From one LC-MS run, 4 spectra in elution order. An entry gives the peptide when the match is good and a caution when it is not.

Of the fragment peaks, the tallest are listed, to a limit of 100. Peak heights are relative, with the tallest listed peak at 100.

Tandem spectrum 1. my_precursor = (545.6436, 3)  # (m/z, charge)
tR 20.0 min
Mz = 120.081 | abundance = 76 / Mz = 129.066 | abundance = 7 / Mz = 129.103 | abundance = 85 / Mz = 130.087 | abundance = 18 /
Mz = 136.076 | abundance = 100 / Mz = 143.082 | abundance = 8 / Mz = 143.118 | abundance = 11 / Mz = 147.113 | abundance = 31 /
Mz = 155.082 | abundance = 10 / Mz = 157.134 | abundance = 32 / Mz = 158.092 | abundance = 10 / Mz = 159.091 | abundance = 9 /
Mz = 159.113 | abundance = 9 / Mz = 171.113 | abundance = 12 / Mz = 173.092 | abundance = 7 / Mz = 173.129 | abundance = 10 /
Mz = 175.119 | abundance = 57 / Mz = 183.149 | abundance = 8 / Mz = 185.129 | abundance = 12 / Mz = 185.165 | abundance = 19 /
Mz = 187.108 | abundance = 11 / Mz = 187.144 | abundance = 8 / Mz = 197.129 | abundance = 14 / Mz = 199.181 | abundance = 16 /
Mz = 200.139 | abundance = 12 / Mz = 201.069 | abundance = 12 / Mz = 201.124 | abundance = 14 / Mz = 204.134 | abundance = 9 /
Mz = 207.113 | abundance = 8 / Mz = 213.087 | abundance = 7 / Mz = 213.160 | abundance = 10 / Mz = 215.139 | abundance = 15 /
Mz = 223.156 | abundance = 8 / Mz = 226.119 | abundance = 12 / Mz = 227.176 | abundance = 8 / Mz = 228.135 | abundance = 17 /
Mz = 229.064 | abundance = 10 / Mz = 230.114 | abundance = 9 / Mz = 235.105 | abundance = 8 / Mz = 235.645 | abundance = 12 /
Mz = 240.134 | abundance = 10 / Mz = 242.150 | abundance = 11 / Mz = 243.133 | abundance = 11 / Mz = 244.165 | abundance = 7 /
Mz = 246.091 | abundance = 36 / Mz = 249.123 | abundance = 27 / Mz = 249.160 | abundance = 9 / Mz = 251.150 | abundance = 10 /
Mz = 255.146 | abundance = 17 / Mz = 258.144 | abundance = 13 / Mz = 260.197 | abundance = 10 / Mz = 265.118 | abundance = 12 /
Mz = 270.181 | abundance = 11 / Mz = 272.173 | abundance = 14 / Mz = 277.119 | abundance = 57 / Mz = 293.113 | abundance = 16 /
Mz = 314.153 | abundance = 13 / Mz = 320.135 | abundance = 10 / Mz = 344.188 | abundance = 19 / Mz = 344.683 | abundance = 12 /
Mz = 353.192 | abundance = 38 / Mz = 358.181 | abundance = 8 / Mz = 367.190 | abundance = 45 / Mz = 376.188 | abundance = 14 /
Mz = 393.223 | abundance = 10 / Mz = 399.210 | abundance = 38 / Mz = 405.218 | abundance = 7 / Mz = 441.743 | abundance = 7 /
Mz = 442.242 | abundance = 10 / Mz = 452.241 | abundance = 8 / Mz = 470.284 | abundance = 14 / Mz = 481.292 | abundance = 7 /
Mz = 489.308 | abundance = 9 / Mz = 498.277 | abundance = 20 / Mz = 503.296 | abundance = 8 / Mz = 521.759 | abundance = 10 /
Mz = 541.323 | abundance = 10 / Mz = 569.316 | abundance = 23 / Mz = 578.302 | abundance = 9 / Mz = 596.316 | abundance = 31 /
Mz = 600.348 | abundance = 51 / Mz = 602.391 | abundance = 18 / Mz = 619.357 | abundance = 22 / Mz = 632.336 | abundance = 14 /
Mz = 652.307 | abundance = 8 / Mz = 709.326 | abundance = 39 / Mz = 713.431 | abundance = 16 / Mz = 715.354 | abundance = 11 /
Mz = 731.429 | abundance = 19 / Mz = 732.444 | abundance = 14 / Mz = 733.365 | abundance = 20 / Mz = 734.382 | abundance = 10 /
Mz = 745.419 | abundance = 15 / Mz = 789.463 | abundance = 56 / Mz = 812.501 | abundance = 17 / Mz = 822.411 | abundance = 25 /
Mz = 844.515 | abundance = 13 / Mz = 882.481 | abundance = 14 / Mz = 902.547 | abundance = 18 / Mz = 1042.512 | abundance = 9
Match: RLPNN[Deamidated]HIGISFIPR
Certainty: likely
Also possible: RLPN[Deamidated]NHIGISFIPR [unlikely]
The site of the modification is ambiguous.
Peak assignments for the leading candidate: 175.119 y1, 272.173 y2, 619.357 y5, 732.444 y6, 789.463 y7, 902.547 y8, 481.292 b4, 596.316 b5, 733.365 b6, 367.190 b6 2+, 452.241 b8 2+, 158.092 y1-NH3, 255.146 y2-NH3, 578.302 b5-H2O, 715.354 b6-H2O, 358.181 b6-H2O 2+, 240.134 internal GIS-H2O, 258.144 internal GIS, 120.081 imm F

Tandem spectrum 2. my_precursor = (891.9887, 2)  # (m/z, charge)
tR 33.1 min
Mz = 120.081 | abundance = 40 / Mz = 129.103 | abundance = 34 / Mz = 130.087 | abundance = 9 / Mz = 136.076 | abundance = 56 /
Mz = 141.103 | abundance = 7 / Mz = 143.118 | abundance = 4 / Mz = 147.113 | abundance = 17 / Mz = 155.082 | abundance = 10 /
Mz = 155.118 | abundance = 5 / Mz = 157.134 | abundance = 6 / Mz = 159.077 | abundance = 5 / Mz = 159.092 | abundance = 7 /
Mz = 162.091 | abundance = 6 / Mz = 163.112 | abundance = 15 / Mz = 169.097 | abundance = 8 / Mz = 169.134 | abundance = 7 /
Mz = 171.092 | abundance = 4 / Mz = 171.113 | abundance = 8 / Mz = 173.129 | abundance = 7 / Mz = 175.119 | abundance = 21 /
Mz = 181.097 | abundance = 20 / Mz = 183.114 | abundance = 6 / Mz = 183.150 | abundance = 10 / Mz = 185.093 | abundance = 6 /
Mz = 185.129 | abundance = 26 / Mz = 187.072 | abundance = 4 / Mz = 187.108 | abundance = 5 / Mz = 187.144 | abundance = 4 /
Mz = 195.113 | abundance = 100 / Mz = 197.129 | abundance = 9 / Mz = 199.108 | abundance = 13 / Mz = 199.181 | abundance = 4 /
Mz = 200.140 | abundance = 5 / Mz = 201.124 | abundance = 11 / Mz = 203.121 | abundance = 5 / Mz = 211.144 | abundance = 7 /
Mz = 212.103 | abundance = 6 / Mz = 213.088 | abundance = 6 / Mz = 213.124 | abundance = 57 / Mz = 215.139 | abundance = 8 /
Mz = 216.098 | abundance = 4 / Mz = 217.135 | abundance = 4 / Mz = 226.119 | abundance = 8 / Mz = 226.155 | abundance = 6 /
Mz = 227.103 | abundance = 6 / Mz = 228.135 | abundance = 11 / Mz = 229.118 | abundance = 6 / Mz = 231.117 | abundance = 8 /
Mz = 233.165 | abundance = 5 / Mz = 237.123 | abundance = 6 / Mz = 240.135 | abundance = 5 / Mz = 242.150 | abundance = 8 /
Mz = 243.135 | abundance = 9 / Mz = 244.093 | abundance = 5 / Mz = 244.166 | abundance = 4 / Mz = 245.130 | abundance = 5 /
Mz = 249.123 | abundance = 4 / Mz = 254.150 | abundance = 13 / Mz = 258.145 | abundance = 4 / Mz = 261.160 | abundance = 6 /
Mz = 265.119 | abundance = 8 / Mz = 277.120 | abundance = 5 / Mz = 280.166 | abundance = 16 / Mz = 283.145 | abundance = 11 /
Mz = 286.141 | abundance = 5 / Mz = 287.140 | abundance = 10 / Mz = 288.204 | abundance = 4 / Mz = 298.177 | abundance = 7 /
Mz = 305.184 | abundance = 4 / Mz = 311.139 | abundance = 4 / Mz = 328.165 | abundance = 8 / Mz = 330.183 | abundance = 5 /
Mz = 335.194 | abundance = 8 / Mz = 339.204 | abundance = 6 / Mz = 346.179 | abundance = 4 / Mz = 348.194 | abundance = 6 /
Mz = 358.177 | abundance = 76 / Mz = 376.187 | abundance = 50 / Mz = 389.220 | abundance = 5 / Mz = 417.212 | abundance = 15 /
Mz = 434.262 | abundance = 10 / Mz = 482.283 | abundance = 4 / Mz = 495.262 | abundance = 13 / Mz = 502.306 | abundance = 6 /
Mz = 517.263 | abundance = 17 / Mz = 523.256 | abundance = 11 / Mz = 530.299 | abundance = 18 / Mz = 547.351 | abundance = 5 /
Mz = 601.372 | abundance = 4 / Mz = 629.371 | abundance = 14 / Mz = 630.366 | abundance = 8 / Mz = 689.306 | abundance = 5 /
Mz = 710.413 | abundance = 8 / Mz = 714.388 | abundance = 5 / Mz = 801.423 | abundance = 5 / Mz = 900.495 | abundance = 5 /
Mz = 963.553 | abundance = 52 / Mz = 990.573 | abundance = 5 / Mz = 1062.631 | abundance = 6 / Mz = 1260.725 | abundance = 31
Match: [Delta:H(2)C(2)]-VSYFPTVPGVYIVSTK
Certainty: probable
Modifications: an acetaldehyde adduct on the N-terminus
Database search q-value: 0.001
Peak assignments: 147.113 y1, 335.194 y3, 434.262 y4, 547.351 y5, 710.413 y6, 963.553 y9, 482.283 y9 2+, 1062.631 y10, 1260.725 y12, 213.124 b2, 376.187 b3, 523.256 b4, 129.103 y1-H2O, 130.087 y1-NH3, 195.113 b2-H2O, 358.177 b3-H2O, 185.129 a2, 348.194 a3, 495.262 a4, 155.082 internal PG, 169.097 internal VS-H2O, 169.134 internal VP-CO, 171.113 internal PT-CO, 173.129 internal TV-CO, 181.097 internal PT-H2O, 183.114 internal TV-H2O, 187.108 internal VS, 197.129 internal VP, 199.108 internal PT, 201.124 internal TV, 217.135 internal FP-CO, 245.130 internal FP, 254.150 internal VPG, 280.166 internal PTV-H2O, 283.145 internal YF-CO, 298.177 internal PTV, 311.139 internal YF, 328.165 internal FPT-H2O, 346.179 internal FPT, 417.212 internal PGVY, 530.299 internal PGVYI, 629.371 internal PGVYIV, 120.081 imm F, 136.076 imm Y

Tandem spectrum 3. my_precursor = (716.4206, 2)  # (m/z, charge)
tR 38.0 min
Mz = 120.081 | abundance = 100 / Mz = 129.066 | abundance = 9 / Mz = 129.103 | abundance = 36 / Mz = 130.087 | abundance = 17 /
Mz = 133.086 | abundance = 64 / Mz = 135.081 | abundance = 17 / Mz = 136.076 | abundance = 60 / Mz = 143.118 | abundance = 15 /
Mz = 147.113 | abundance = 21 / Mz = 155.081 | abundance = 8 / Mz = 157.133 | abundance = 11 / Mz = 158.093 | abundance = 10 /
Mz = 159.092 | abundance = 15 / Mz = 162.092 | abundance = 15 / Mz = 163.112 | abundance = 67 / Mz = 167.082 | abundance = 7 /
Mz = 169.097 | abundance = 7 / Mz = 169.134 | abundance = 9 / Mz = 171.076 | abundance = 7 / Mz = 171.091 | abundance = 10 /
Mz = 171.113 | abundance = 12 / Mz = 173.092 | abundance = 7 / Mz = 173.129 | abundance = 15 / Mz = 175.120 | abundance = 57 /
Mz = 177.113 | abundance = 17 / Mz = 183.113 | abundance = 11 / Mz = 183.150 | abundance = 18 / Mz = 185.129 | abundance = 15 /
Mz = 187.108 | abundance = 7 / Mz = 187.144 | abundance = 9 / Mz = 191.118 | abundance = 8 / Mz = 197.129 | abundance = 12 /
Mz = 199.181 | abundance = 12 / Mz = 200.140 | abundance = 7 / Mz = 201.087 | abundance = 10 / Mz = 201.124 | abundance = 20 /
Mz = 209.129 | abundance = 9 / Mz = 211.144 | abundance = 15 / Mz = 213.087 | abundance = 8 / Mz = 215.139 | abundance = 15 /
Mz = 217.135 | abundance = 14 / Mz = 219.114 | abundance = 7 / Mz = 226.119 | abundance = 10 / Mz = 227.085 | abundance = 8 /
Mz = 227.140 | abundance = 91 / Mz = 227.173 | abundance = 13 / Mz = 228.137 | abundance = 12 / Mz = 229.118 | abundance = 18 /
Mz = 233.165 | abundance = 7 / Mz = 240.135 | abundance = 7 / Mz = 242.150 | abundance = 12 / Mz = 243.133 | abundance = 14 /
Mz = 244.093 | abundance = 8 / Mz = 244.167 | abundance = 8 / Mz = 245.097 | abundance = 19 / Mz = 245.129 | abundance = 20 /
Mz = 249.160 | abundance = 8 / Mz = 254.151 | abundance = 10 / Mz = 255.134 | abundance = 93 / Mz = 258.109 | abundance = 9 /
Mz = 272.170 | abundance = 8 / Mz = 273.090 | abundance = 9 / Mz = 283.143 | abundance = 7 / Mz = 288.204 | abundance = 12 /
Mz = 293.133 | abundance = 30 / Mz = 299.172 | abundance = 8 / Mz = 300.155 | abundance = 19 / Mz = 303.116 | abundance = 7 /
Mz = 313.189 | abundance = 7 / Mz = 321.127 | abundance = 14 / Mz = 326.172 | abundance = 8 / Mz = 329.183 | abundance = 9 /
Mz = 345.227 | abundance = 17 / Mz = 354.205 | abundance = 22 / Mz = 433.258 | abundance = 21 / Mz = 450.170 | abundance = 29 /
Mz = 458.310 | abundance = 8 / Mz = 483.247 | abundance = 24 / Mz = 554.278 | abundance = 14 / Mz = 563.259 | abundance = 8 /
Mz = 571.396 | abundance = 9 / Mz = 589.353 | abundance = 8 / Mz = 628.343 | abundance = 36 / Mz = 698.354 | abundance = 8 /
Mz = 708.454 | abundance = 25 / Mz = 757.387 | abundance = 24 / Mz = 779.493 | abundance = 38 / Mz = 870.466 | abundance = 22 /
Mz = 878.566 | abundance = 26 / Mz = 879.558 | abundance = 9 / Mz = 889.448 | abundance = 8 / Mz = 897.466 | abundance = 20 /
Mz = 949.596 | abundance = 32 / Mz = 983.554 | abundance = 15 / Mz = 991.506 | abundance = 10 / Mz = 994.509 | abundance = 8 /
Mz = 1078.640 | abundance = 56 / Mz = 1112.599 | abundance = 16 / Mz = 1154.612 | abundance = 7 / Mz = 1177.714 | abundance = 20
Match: [Delta:H(2)C(2)]-DLVEAVAHILGIR
Certainty: probable
Modifications: an acetaldehyde adduct on the N-terminus
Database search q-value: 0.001
Peak assignments: 175.120 y1, 288.204 y2, 345.227 y3, 458.310 y4, 571.396 y5, 708.454 y6, 779.493 y7, 878.566 y8, 949.596 y9, 1078.640 y10, 1177.714 y11, 589.353 y11 2+, 255.134 b2, 354.205 b3, 483.247 b4, 554.278 b5, 158.093 y1-NH3, 227.140 a2, 242.150 internal AVA, 300.155 internal VEA

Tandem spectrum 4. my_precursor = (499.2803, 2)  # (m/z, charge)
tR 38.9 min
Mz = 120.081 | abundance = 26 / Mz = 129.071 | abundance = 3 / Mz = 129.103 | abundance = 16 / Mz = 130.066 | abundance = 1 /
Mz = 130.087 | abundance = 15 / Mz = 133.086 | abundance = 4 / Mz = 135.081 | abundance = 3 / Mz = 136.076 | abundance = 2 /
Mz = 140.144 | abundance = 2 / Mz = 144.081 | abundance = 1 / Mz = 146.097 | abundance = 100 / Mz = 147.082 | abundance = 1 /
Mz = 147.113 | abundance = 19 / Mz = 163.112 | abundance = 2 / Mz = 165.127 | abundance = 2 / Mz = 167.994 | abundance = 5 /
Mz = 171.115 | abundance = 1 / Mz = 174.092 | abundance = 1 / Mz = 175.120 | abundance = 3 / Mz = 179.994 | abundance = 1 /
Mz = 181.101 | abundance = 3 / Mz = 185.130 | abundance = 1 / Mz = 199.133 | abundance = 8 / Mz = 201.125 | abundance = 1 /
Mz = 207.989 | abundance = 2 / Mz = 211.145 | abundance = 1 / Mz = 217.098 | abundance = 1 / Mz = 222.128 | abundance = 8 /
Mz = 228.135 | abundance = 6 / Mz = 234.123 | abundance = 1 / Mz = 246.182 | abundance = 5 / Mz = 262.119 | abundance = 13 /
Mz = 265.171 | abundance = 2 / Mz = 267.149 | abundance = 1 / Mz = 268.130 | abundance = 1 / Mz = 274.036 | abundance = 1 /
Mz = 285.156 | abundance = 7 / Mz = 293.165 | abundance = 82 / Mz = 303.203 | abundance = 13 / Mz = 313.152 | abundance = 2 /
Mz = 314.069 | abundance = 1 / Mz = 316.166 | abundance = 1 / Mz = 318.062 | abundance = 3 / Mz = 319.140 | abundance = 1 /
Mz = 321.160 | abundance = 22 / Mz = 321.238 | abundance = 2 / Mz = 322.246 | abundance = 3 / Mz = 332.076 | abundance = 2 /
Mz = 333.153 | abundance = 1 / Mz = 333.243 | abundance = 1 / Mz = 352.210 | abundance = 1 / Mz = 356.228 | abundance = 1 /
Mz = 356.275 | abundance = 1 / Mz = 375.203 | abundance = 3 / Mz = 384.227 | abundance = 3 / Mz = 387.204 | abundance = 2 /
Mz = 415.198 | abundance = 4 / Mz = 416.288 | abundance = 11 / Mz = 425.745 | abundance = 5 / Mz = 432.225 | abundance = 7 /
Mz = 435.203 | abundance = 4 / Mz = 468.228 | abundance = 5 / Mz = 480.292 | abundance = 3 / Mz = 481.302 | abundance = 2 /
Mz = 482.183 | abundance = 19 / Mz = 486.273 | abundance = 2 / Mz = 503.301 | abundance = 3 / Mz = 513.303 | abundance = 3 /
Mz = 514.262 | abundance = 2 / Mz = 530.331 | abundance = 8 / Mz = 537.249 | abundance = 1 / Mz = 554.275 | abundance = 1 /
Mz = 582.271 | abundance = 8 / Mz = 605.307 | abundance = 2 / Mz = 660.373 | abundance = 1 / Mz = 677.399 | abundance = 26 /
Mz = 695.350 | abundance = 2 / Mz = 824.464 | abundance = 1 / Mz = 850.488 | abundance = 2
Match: [Delta:H(2)C(2)]-FFFNLGVK
Certainty: probable
Modifications: an acetaldehyde adduct on the N-terminus
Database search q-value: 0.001
Peak assignments: 147.113 y1, 246.182 y2, 303.203 y3, 416.288 y4, 530.331 y5, 677.399 y6, 824.464 y7, 174.092 b1, 321.160 b2, 468.228 b3, 582.271 b4, 695.350 b5, 129.103 y1-H2O, 130.087 y1-NH3, 513.303 y5-NH3, 660.373 y6-NH3, 146.097 a1, 293.165 a2, 554.275 a4, 171.115 internal LG, 228.135 internal NL, 234.123 internal FN-CO, 262.119 internal FN, 285.156 internal NLG, 375.203 internal FNL, 384.227 internal NLGV, 432.225 internal FNLG, 120.081 imm F

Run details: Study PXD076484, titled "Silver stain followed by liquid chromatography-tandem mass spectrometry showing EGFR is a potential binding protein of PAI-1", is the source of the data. The sample under study is from Homo sapiens. Recorded for this sample: strain: Panc-1; material: pancreatic ductal adenocarcinoma cells; treatment: pull-down with bait Flag-PAI-1; extract: anti-Flag immunoprecipitate. The sample was digested using trypsin. The instrument in this experiment was Q Exactive Plus; ions were fragmented by HCD.